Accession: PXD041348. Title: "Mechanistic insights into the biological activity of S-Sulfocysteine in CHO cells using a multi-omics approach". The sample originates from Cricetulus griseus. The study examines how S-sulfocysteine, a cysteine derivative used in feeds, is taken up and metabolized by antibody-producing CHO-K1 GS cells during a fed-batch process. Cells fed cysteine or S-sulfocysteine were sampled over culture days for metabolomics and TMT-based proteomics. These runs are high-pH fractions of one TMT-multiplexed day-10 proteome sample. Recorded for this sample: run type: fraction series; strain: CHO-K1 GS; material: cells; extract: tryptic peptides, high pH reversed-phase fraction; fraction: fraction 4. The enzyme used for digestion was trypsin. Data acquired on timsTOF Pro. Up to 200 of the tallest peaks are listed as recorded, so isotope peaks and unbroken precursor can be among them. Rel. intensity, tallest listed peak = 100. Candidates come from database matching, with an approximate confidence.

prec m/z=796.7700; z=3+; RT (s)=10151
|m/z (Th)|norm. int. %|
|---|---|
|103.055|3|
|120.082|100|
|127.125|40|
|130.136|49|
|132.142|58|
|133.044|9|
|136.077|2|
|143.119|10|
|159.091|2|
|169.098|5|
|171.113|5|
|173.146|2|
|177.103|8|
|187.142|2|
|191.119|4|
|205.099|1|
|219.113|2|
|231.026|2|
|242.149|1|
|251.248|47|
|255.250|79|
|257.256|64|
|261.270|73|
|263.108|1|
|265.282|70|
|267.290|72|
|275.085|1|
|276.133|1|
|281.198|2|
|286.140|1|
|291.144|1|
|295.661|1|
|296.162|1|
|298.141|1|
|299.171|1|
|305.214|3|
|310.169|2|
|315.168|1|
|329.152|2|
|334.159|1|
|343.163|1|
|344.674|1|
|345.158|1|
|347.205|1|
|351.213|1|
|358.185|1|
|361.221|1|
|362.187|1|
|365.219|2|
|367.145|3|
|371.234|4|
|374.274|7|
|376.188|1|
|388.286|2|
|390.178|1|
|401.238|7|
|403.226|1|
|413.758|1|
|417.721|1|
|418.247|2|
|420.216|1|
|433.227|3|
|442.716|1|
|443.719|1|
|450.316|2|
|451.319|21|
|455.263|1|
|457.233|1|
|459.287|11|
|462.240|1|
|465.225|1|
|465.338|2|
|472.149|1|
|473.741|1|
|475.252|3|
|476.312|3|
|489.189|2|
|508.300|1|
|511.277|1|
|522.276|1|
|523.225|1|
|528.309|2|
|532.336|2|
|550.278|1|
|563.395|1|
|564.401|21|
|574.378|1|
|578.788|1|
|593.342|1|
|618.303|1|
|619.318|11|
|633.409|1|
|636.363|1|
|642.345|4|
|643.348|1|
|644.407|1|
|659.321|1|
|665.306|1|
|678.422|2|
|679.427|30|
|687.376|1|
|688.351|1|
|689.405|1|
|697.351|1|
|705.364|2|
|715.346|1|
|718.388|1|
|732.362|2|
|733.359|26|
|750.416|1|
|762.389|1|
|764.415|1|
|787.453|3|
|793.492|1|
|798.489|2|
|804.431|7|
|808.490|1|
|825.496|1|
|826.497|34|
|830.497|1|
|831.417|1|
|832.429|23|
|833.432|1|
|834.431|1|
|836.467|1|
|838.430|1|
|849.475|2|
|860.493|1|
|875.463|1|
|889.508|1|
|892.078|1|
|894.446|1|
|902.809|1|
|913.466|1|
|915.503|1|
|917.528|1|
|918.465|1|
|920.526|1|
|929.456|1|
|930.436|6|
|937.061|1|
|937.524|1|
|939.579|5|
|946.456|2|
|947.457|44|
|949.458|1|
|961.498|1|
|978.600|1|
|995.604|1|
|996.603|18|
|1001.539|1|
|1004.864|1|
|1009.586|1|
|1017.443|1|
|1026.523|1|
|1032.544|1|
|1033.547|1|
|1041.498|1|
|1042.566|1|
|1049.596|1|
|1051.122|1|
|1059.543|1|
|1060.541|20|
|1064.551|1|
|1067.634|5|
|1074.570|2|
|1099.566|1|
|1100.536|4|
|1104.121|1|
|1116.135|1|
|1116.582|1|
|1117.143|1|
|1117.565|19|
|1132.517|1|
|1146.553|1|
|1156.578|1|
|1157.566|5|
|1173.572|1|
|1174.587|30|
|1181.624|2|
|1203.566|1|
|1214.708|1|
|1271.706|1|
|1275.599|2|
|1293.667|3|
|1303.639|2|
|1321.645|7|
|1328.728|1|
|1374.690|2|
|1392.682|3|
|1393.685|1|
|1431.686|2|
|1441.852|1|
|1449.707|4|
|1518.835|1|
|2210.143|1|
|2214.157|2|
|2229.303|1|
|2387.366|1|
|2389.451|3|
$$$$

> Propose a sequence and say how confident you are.
(+304.21)-PGC(+57.02)NVDLGGFAGLFDLK(+304.21) (prob. 99%)

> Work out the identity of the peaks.
immonium F (120.082) | reporter ion (127.125) | reporter ion (130.136) | reporter ion (132.142) | immonium C(cam) (133.044) | int. LG-28 (143.119) | int. LG (171.113) | int. FA-28 (191.119) | int. FA (219.113) | int. AGL (242.149) | int. GFA (276.133) | int. DLG (286.140) | whole tag (305.214) | int. DLGG (343.163) | a1 (374.274) | int. LFD (376.188) | y4^2 (413.758) | y1 (451.319) | b2 (459.287) | y2 (564.401) | b3 (619.318) | y9^2 (636.363) | y3 (679.427) | a4 (705.364) | b4-18 (715.346) | b4 (733.359) | a5 (804.431) | y4-18 (808.490) | y4 (826.497) | b5 (832.429) | b5 M+1 (833.432) | b6-18 (929.456) | b6-17 (930.436) | y5 (939.579) | b6 (947.457) | y6-18 (978.600) | y6 (996.603) | a7 (1032.544) | a7 M+1 (1033.547) | b7 (1060.541) | y7 (1067.634) | b8-17 (1100.536) | b8 (1117.565) | b9-18 (1156.578) | b9-17 (1157.566) | b9 (1174.587) | y8 (1214.708) | b10-18 (1303.639) | b10 (1321.645) | b11-18 (1374.690) | b11 (1392.682) | b11 M+1 (1393.685) | b12-18 (1431.686) | y11 (1441.852) | b12 (1449.707)

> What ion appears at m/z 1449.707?
For m/z 1449.707, the assignment is b12: the first 12 residues (PGCNVDLGGFAG), charge 1+.

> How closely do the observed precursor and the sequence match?
Using the theoretical m/z of 796.7674, one obtains an error of +3.2 ppm.